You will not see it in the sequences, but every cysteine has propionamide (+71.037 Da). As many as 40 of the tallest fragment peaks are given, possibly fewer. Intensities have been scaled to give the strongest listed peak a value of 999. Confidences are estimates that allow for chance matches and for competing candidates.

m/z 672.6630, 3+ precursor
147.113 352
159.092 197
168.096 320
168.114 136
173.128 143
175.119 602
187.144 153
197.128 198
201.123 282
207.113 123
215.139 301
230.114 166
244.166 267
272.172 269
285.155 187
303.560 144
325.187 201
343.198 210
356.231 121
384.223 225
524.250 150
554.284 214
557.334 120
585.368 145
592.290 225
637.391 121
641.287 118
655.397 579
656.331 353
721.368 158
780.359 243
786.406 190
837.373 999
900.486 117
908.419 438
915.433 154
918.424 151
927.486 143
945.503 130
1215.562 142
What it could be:
- ITQLTPFSGYAGGMSQTEK (99%)
Monoisotopic mass: 2014.9670 Da; Share of listed intensity explained: 39%; Bond coverage: 9 of 18; From protein: long-chain-fatty-acid--CoA ligase (SLC27A2, F1MQP2); Protein positions: 376-394
Peak assignments: y1 147.113; y5 592.290; y7 780.359; y8 837.373; y9 908.419; b2 215.139; b3 343.198; b5 557.334; b9 945.503; b2-18 197.128; b3-18 325.187; b9-18 927.486; a2 187.144

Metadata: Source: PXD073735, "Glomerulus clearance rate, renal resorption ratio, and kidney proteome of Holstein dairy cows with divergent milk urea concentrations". The sample was taken from Bos taurus. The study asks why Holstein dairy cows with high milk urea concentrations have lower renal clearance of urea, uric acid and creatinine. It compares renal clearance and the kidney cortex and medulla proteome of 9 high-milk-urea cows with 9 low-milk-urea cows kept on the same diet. Conditions of this sample: strain: German Holstein; material: kidney cortex and medulla; medium: total mixed ration, 15% crude protein. Protease used: trypsin. Acquired on Q Exactive HF.